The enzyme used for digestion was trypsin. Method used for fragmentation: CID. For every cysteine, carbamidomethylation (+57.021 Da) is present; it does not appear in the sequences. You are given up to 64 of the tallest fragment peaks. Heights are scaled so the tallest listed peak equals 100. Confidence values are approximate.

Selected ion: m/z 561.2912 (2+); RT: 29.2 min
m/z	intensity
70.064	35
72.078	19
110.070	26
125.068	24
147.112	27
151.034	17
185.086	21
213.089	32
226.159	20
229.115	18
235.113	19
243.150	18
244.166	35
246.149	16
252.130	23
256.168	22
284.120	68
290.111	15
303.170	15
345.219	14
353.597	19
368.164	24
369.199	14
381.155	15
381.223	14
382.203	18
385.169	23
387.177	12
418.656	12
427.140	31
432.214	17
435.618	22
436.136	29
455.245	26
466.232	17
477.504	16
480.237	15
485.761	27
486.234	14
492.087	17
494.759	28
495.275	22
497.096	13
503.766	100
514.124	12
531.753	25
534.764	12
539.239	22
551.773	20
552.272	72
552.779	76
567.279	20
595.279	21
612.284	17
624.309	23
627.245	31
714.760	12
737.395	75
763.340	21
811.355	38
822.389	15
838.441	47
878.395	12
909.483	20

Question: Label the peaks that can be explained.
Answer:
mz,ion
503.766,y_9²⁺
552.779,precursor-NH3²⁺
737.395,y_6
552.272,precursor-H2O²⁺
284.120,b_3
838.441,y_7
244.166,y_2
70.064,immonium P
213.089,b_2
494.759,y_9-H2O²⁺
147.112,y_1
110.070,immonium H
455.245,y_8²⁺
624.309,y_5
385.169,b_4
595.279,b_6-NH3
909.483,y_8
480.237,b_5-H2O
381.223,y_3
369.199,y_6²⁺
878.395,b_8

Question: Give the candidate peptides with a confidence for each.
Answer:
1. DPATLNEHPK 90%

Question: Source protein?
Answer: Cytochrome C oxidase subunit II (cbaB, I3R352), residues 45 to 54.